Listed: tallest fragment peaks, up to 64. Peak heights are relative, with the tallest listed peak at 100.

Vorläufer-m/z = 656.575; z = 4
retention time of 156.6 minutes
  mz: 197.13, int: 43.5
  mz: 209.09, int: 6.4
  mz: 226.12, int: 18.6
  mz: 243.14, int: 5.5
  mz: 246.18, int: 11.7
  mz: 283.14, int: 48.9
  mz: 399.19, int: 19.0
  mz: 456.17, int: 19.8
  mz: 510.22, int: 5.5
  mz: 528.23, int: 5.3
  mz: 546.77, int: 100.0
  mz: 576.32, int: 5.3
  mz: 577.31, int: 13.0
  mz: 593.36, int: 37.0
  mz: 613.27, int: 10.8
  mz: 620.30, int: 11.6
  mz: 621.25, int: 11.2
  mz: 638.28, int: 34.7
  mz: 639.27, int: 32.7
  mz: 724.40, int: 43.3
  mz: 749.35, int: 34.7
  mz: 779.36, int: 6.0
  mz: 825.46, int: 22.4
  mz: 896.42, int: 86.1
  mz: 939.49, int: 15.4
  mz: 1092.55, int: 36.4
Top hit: NKYGIKDSDAFTTDQNTMSFLVK
Estimated confidence: 90%
Mods: none
Explained intensity: 40%
Species: Pseudomonas putida
Observed mass: 2622.271 Da
Fragment ions:
* 226.12 = b2-NH3
* 243.14 = b2
* 246.18 = y2
* 546.77 = b10++
* 576.32 = b5
* 593.36 = y5
* 620.30 = b11++
* 724.40 = y6
* 825.46 = y7
* 939.49 = y8

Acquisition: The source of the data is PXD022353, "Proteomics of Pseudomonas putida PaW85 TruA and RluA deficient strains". Organism(s): Pseudomonas putida KT2440. Experimental condition: strain: PaW85 (KT2440 isogenic); material: whole cells; genotype: rluA deletion; medium: M9 glucose + casamino acids; time: mid-log phase. Cleaved with trypsin. The peptides were measured on LTQ Orbitrap XL.